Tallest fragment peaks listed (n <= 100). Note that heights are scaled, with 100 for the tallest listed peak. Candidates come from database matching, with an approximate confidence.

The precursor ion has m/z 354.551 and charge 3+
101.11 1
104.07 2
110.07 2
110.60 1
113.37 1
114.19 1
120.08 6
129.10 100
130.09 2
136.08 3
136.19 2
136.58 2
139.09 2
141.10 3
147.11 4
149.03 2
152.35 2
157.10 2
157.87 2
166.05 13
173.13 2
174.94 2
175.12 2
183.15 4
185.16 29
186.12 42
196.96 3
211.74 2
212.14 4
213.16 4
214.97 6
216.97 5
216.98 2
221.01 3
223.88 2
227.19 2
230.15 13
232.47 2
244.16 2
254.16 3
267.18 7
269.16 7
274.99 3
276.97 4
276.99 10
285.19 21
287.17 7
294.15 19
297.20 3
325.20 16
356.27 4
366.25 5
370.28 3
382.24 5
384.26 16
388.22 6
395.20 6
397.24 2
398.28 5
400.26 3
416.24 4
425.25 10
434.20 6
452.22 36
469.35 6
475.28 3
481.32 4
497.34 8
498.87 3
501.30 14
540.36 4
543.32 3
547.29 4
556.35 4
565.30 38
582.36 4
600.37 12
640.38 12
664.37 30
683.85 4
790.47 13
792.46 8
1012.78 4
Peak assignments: {"K immonium": 101.11, "y1": 166.05, "a2": 185.16, "b2": 213.16, "y2-64": 230.15, "int. GTK-18": 269.16, "int. VGK": 285.19, "int. GTK": 287.17, "y2": 294.15, "b6-17^2": 297.20, "a4": 370.28, "int. VGKV": 384.26, "y7-17^2": 388.22, "y3": 395.20, "b4": 398.28, "int. IGTK": 400.26, "y8-18^2": 416.24, "y8^2": 425.25, "y4-18": 434.20, "y4": 452.22, "a5": 469.35, "b5": 497.34, "y5-64": 501.30, "y5-18": 547.29, "y5": 565.30, "y6-64": 600.37, "y6": 664.37, "y7": 792.46}
Interpretation: IVGKVIGTKM[Oxidation]
Confidence: 0.99
Could also be: nothing close
Chemical formula: C47H88N12O13S; Calculated monoisotopic mass: 1060.6315 Da; From protein: Small ribosomal subunit protein uS17m (MRPS17, Q9Y2R5); Protein's organism: Homo sapiens

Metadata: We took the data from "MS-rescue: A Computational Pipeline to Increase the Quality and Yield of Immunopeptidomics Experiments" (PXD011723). Derived from Homo sapiens. Immunopeptidomics of the Jurkat T-cell leukemia line, in which HLA class I peptides were isolated after cell lysis with different detergents at concentrations above or below their critical micelle concentration. The data serve to test a computational pipeline that refines peptide-spectrum assignment using the HLA allele binding specificities of the cell line. Protease treatment was omitted before the peptides were measured. Run on Orbitrap Fusion Lumos.